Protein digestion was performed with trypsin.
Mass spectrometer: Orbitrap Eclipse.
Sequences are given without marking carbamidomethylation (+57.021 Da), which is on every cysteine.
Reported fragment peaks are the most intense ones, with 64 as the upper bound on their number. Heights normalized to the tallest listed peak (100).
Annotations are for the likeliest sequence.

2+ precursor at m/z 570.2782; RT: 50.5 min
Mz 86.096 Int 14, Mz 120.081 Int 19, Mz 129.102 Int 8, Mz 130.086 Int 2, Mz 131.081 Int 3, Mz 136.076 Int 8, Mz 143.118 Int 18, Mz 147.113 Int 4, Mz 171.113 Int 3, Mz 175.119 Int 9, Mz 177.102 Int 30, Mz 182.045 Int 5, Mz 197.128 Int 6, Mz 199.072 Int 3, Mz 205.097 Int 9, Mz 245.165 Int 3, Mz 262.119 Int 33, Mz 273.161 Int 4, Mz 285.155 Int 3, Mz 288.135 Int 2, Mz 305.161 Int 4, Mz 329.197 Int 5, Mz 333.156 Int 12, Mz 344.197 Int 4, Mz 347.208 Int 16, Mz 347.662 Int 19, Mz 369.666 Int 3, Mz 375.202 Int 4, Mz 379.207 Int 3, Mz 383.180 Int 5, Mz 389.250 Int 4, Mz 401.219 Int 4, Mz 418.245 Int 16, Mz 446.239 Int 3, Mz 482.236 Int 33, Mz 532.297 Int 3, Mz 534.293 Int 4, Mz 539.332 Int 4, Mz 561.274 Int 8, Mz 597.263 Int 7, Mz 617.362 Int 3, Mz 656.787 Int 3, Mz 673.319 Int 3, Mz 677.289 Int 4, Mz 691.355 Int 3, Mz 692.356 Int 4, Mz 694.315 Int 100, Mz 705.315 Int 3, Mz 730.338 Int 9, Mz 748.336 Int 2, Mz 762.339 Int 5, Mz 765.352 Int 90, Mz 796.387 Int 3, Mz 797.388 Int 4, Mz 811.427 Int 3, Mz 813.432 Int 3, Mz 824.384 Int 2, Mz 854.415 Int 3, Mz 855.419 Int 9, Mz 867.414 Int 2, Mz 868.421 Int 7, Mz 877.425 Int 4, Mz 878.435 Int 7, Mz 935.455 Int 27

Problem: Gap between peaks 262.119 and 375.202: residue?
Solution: The difference is 113.083, which corresponds to leucine or isoleucine (L/I), residue mass 113.084.

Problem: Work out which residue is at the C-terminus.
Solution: That is arginine (R).

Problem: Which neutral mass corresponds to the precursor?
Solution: The expression (m/z − 1.00728) × 2 evaluates to 1138.542 Da.

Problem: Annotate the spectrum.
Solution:
immonium L/I	86.096
immonium F	120.081
immonium Y	136.076
internal GI-CO	143.118
internal GI	171.113
y1	175.119
a2	177.102
b2	205.097
b3	262.119
a4	347.208
y6++	347.662
b4	375.202
y7++	383.180
a5	418.245
b5	446.239
y4	482.236
p-H2O++	561.274
y5	597.263
y6-NH3	677.289
y6	694.315
y7	765.352
y8	878.435
y9	935.455

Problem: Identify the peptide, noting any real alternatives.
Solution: GFGIAPDGSYR [99%]